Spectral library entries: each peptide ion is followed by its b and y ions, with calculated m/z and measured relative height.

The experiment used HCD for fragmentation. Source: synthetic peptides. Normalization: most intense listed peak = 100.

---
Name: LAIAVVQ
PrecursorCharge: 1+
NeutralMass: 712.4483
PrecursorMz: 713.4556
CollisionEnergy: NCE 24
mz: [147.076, 185.128, 246.145, 298.213, 345.213, 369.250, 416.250, 468.318, 529.334, 567.386]
height: [5, 3, 10, 4, 11, 25, 12, 100, 8, 78]
label: ["y1", "b2", "y2", "b3", "y3", "b4", "y4", "b5", "y5", "b6"]

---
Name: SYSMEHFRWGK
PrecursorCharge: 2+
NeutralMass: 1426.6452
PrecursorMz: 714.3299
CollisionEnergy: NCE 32
mz: [147.113, 204.134, 251.103, 338.135, 390.214, 415.725, 480.246, 519.727, 545.766, 546.315, 589.282, 641.277, 670.814, 693.383, 735.277, 830.442, 882.345, 959.485, 1038.446, 1090.525, 1177.557]
height: [21, 21, 56, 50, 18, 16, 11, 12, 22, 37, 89, 6, 20, 70, 14, 100, 7, 50, 15, 22, 68]
label: ["y1", "y2", "b2", "b3", "y3", "y6^2+", "y7^2+", "b8^2+", "y8^2+", "y4", "y9^2+", "b10^2+", "y10^2+", "y5", "b6", "y6", "b7", "y7", "b8", "y8", "y9"]

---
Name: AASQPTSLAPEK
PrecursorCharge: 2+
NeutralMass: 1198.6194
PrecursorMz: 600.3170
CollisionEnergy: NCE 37
mz: [143.081, 147.113, 230.114, 276.155, 358.172, 373.208, 421.735, 444.245, 556.273, 557.329, 644.361, 745.409, 756.389, 842.462, 1057.552]
height: [46, 15, 9, 6, 3, 100, 14, 30, 1, 6, 15, 12, 1, 78, 4]
label: ["b2", "y1", "b3", "y2", "b4", "y3", "y8^2+", "y4", "b6", "y5", "y6", "y7", "b8", "y8", "y10"]

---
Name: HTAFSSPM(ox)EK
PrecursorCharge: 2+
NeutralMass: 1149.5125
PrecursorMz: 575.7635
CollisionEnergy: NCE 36
mz: [147.113, 239.114, 276.155, 310.151, 423.191, 520.244, 607.276, 631.283, 694.308, 841.376, 875.372, 912.413, 1004.414, 1013.461]
height: [25, 100, 19, 15, 9, 71, 16, 19, 17, 18, 4, 30, 1, 18]
label: ["y1", "b2", "y2", "b3", "y3", "y4", "y5", "b6", "y6", "y7", "b8", "y8", "b9", "y9"]

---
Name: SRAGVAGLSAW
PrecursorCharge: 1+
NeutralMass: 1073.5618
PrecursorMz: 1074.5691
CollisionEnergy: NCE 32
mz: [205.097, 244.140, 276.134, 542.305, 599.326, 604.309, 712.410, 799.442, 870.479]
height: [33, 57, 39, 62, 43, 49, 48, 72, 100]
label: ["y1", "b2", "y2", "b6", "b7", "y6", "b8", "b9", "b10"]